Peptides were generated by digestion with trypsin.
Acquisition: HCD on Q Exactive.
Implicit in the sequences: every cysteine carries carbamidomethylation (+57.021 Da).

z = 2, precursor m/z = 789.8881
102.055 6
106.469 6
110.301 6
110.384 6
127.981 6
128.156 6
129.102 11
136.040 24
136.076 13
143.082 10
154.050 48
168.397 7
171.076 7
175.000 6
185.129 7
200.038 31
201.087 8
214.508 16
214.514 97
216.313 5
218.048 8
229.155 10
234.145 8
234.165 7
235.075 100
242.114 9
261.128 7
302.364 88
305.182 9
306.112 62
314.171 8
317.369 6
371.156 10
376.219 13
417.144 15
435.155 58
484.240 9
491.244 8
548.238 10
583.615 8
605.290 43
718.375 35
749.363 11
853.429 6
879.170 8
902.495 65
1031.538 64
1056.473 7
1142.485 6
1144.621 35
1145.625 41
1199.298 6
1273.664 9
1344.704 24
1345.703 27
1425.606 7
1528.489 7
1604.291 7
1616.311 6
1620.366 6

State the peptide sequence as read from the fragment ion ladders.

At charge 2+, a precursor m/z of 789.8881 gives a neutral mass of 1577.762 Da.

The y-ion series, read from the C-terminus, with a start of 19.018 (water plus a proton):
y2 234.145: +215.127 = possibly K + S (order not shown)
y3 305.182: +71.037 = A
y4 376.219: +71.037 = A
y5 491.244: +115.025 = D
y6 605.290: +114.046 = N
y7 718.375: +113.085 = L/I
y9 902.495: +184.120 = possibly A + L/I (order not shown)
y10 1031.538: +129.043 = E
y11 1144.621: +113.083 = L/I
y12 1273.664: +129.043 = E
y13 1344.704: +71.040 = A
Step from the last y ion to MH+: 234.06 = possibly M(+15.99) + S (order not shown)

b ladder, starting at 1.007 for a proton, read from the N-terminus:
b2 235.075: +234.068 = possibly M(+15.99) + S (order not shown)
b3 306.112: +71.037 = A
b4 435.155: +129.043 = E
b5 548.238: +113.083 = L/I

These steps get as far as <234.068>AELE<184.120>LNDAA<215.127>, leaving the gaps open. L is written for L/I.

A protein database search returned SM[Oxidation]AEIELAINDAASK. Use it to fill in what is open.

SM[Oxidation] accounts for the 234.068 gap (calc. 234.067).
LA accounts for the 184.120 gap (calc. 184.121).
SK accounts for the 215.127 gap (calc. 215.127).
Its calculated mass is 1577.761 Da, and the precursor gives 1577.762.

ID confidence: 0.99
Fragment assignments: 235.075 b2, 902.495 y9, 1031.538 y10, 306.112 b3, 435.155 b4, 605.290 y6, 1145.625 y11 M+1, 718.375 y7, 1144.621 y11, 1345.703 y13 M+1, 1344.704 y13, 417.144 b4-H2O, 376.219 y4, 129.102 y1-H2O, 143.082 int. AA, 371.156 b4-CH4SO, 548.238 b5, 242.114 b3-CH4SO, 1273.664 y12, 305.182 y3, 484.240 b5-CH4SO, 491.244 y5, 201.087 int. AE, 234.145 y2, 314.171 int. AEI, 185.129 int. LA, 171.076 b2-CH4SO, 102.055 imm(E)